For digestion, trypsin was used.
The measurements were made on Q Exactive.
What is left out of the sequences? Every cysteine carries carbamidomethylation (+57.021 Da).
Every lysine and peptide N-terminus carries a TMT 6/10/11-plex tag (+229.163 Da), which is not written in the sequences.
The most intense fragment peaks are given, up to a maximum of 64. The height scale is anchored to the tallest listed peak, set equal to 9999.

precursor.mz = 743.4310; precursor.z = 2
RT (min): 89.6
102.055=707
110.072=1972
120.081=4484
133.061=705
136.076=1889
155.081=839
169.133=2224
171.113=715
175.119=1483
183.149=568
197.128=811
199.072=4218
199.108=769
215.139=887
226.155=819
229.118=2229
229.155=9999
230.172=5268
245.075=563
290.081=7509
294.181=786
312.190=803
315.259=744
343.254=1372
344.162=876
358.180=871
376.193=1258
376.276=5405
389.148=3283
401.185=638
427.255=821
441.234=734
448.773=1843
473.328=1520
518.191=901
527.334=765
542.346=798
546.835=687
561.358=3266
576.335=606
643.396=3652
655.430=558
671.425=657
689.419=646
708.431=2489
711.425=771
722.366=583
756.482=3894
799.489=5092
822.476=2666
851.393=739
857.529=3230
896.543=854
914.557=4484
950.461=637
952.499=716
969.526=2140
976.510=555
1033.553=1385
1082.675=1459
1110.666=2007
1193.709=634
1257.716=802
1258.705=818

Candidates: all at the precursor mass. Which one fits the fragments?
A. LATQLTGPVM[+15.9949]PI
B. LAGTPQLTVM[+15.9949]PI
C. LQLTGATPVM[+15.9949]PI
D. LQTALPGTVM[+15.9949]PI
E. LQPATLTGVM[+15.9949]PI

A, sequence LATQLTGPVM[+15.9949]PI.

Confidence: secure
Peak labels:
- y2+, 229.155
- whole tag, 230.172
- y3-CH4SO+, 312.190
- a1+, 315.259
- b1+, 343.254
- internal-PVM[+15.9949], 344.162
- y3-H2O+, 358.180
- y3+, 376.193
- internal-GPVM[+15.9949], 401.185
- b4+, 643.396
- b5+, 756.482
- b6+, 857.529
- b7-H2O+, 896.543
- b7+, 914.557
- a9+, 1082.675
- b9+, 1110.666
- b10-CH4SO+, 1193.709
- b10+, 1257.716